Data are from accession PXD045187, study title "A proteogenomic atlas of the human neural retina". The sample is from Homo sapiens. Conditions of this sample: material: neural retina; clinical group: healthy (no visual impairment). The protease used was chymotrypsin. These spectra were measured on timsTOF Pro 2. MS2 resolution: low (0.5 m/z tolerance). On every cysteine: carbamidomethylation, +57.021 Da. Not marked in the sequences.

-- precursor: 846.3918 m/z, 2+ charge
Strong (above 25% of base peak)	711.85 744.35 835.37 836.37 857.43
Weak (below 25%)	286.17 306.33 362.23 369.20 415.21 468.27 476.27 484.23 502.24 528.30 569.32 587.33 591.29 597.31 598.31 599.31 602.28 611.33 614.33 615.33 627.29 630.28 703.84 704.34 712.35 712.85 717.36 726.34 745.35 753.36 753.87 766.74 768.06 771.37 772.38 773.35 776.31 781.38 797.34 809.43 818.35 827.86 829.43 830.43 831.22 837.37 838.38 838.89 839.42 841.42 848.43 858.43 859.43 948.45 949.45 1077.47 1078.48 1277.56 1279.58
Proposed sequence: GEVESIELPM[Oxidation]DNKTN - 99%
Formula: C69H114N18O29S; Matched intensity: 60%; Backbone bonds with an ion: 10 of 14; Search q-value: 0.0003; Protein match: Heterogeneous nuclear ribonucleoprotein D0 (HNRNPD, Q14103); Organism: Homo sapiens; Neutral mass: 1690.769 Da
Fragment assignments: 835.37 y7; 836.37 y7 M+1; 857.43 b8; 744.35 b7; 948.45 y8; 745.35 b7 M+1; 1077.47 y9; 858.43 b8 M+1; 839.42 b8-H2O; 615.33 b6; 1078.48 y9 M+1; 591.29 y5; 362.23 y3; 829.43 a8; 818.35 y7-NH3; 597.31 b6-H2O; 476.27 y4; 484.23 b5-H2O; 415.21 b4; 753.36 y13²⁺; 949.45 y8 M+1; 726.34 b7-H2O; 502.24 b5; 286.17 b3; 1277.56 y11; 587.33 a6; 703.84 y12²⁺